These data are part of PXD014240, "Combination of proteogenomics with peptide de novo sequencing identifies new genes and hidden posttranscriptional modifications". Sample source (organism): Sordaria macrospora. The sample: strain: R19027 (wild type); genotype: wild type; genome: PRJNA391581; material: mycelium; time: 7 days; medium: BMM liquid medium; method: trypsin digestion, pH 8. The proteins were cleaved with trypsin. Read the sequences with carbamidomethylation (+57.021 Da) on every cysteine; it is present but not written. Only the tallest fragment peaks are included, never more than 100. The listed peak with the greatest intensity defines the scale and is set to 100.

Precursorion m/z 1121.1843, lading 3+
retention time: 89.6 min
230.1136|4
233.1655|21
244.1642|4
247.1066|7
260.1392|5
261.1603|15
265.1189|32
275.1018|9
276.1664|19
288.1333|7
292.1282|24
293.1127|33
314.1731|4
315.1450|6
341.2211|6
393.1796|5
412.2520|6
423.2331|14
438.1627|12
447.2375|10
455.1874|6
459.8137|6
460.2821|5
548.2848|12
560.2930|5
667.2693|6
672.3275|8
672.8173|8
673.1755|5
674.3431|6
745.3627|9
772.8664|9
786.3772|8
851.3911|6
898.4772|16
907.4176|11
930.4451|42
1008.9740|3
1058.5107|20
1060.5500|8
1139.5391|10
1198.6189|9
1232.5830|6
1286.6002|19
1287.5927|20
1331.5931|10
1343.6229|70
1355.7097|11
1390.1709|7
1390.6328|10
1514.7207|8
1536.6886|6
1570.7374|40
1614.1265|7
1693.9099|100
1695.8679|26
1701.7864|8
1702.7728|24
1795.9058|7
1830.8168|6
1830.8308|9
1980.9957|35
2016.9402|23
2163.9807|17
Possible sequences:
1) EYYQTQSWLFWQMGGLGPMQGQANHFTR	90%
Monoisotopic mass: 3360.5233 Da; Mass error: +2.3 ppm; Explained intensity: 42%; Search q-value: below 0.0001; Protein: Glutathione S-transferase (SMACR_04477, A0A8S9A1Q6); Position in protein: 101-128; Neutral mass: 3360.531 Da; Stretches of unproven order: E1-Y2, Y3-Q12, G14-L16, P18-M19, G21-Q22, T27-R28
Explained peaks: y2 at 276.17, y3 at 423.23, y4 at 560.29, y5 at 674.34, y6 at 745.36, y8 at 930.45, y9 at 1058.51, y11 at 1286.60, y12 at 1343.62, y15 at 1570.74, y16 at 1701.79, y16(2+) at 851.39, b2 at 293.11, b2-H2O at 275.10, b3-H2O at 438.16, b5-H2O at 667.27, b14-H2O at 1830.82, a2 at 265.12, int. WLF at 447.24, int. YYQ at 455.19, y11 isotope at 1287.59